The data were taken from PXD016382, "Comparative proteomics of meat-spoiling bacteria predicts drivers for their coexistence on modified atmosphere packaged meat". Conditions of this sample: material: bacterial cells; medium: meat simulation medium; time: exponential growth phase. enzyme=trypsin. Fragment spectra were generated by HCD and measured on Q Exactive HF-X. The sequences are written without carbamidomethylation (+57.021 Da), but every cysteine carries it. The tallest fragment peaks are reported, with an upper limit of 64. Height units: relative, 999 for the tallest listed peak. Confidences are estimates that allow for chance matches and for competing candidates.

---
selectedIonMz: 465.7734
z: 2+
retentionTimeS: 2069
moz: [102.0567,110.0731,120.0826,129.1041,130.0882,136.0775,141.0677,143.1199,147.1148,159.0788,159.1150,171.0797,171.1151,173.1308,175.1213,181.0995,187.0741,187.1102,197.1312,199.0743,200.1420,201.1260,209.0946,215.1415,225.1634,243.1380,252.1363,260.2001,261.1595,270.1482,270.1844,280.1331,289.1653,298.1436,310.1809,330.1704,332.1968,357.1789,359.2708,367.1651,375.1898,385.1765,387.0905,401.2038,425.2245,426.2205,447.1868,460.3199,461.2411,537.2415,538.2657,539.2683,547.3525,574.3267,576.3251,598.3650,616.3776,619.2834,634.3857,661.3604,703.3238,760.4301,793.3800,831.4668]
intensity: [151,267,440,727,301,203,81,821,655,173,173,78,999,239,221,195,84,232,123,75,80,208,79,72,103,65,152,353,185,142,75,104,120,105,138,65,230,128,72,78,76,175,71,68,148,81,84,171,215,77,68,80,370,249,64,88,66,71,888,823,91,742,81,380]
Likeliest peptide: VAVSLEANK
P(correct): 99%
Monoisotopic mass: 929.5182 Da
Precursor error: +15.1 ppm
Intensity explained: 54%
Bonds covered: 8 of 8
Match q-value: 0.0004
Protein: Type III restriction-modification system DNA endonuclease res (hsdR, A0A1Z5AXF8)
Position in protein: 202-210
Observed mass: 929.532 Da
Order not fixed by the main ion series: none
Interpreted peaks: b2 171.1151 | y6 661.3604 | a2 143.1199 | y7 760.4301 | y1-H2O 129.1041 | y1 147.1148 | y8 831.4668 | y1-NH3 130.0882 | y5 574.3267 | int(SL-CO) 173.1308 | int(VS) 187.1102 | y3 332.1968 | y4 461.2411 | int(SL) 201.1260 | y2 261.1595 | int(VS-CO) 159.1150 | imm(E) 102.0567 | b3 270.1844 | int(LE-CO) 215.1415 | int(SLE) 330.1704 | int(LE) 243.1380